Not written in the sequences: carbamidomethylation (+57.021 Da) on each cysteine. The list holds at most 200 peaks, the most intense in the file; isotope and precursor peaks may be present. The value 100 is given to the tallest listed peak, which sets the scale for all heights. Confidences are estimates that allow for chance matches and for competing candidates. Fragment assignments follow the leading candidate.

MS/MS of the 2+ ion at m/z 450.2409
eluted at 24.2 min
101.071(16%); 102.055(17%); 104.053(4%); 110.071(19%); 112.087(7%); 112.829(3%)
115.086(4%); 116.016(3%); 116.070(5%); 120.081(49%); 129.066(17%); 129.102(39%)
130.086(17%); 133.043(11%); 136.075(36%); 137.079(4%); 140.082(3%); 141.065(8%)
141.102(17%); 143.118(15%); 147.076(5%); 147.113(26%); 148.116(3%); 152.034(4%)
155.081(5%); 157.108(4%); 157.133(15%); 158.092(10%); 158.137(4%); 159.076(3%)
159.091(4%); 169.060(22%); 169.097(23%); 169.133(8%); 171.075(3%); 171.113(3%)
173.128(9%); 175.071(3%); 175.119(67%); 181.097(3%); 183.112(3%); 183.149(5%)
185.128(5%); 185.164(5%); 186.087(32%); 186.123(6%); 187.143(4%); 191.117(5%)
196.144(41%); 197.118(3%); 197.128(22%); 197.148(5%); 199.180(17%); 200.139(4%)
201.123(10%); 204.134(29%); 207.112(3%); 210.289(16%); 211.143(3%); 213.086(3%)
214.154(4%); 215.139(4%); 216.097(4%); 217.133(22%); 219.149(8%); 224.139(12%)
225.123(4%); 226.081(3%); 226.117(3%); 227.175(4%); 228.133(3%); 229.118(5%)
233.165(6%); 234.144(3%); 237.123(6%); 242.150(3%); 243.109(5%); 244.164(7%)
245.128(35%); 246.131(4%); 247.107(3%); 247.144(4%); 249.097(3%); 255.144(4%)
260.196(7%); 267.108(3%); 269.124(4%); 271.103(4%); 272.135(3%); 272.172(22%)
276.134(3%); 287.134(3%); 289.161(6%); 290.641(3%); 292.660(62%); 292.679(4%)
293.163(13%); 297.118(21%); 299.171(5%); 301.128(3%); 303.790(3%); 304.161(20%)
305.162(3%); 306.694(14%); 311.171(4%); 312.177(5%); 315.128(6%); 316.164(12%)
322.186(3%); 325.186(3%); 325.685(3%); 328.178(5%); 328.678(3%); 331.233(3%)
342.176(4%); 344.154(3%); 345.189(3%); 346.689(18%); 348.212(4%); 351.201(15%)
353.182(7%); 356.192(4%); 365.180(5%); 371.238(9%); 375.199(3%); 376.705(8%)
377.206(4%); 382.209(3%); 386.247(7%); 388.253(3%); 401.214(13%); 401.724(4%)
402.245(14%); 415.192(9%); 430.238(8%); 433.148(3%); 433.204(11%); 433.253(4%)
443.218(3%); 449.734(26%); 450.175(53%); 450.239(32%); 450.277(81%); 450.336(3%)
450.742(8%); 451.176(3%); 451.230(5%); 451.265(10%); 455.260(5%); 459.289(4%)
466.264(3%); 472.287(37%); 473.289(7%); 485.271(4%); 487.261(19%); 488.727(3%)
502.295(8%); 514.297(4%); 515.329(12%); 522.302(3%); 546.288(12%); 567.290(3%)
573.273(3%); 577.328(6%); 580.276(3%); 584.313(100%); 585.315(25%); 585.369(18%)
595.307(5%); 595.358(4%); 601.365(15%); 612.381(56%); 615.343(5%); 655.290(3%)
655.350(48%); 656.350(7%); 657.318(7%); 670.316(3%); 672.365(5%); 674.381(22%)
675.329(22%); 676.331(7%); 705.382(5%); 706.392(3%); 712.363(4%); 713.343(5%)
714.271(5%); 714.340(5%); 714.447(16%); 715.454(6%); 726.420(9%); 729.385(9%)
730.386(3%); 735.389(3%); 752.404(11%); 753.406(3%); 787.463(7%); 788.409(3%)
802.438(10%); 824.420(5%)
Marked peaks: 584.313 [y6], 175.119 [y1], 292.660 [y6^2], 120.081 [immonium F], 655.350 [y7], 245.128 [b2], 450.239 [precursor^2], 585.315 [y6 13C], 217.133 [a2], 487.261 [y5], 293.163 [y6^2 13C], 316.164 [b3], 752.404 [y8], 158.092 [y1-NH3], 430.238 [y4], 450.742 [precursor^2 13C], 376.705 [y8^2], 656.350 [y7 13C], 353.182 [internal-PGPT], 112.087 [immonium R-NH3], 328.178 [y7^2], 246.131 [b2 13C], 377.206 [y8^2 13C], 157.108 [y1-H2O], 226.117 [internal-APG], 567.290 [b6], 753.406 [y8 13C], 328.678 [y7^2 13C], 207.112 [y4-NH3^2]
Peptide: FPAPGPTGR
Assignment confidence: secure
Molecular formula: C41H62N12O11
Calculated monoisotopic mass: 898.4661 Da
Error: +1.3 ppm
Bond coverage: 7 of 8
Source protein: Uncharacterized protein LOC116298966 isoform X1 (LOC116298966, A0A6P8I4C4)
Neutral mass: 898.467 Da

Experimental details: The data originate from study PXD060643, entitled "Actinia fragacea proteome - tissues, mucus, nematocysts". In terms of species, the sample is from Actinia fragacea. Sample conditions: material: nematocysts; extract: SDT buffer protein extract, trypsin digest. Enzyme: trypsin. Instrument used: Q Exactive HF.